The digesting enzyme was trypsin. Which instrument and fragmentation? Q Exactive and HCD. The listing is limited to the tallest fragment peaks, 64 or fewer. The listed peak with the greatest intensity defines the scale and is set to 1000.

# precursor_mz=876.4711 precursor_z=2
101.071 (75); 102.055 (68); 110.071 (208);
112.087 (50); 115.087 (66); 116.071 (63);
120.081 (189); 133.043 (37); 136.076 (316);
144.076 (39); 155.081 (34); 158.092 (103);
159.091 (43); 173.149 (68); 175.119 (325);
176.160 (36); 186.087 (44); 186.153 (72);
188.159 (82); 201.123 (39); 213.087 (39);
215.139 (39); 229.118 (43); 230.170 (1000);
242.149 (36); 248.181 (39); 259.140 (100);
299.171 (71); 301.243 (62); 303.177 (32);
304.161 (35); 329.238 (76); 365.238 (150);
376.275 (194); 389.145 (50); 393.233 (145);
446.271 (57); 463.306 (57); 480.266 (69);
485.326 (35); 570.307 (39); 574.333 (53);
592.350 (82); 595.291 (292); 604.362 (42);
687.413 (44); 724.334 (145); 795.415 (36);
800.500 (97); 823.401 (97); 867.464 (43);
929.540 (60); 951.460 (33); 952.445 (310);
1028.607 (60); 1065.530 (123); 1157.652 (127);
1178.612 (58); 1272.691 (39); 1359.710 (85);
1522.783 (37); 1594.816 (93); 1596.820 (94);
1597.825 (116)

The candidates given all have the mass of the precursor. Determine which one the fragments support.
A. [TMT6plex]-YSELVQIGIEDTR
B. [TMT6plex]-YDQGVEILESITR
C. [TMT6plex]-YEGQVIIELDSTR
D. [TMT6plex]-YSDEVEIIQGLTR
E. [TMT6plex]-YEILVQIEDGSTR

Choose D, [TMT6plex]-YSDEVEIIQGLTR. Matches among the b and y ions: 5 for A, 3 for B, 3 for C, 17 for D and 3 for E.

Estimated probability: 99%
Assignments: cleaved tag (230.170), y(1) (175.119), immonium Y (136.076), b(6) (952.445), b(3) (595.291), a(1) (365.238), b(4) (724.334), b(1) (393.233), y(10) (1157.652), b(7) (1065.530), y(1)-NH3 (158.092), y(2)-NH3 (259.140), b(5) (823.401), y(7) (800.500), y(12) (1359.710), immonium Q (101.071), IQG internal (299.171), b(2) (480.266), immonium E (102.055), y(8) (929.540), y(9) (1028.607), b(8) (1178.612), y(4) (446.271), y(5) (574.333), immonium R-NH3 (112.087), y(6) (687.413), QG internal (186.087), EV internal (229.118), precursor-H2O^2 (867.464), LT internal (215.139), EV-CO internal (201.123), IQ internal (242.149)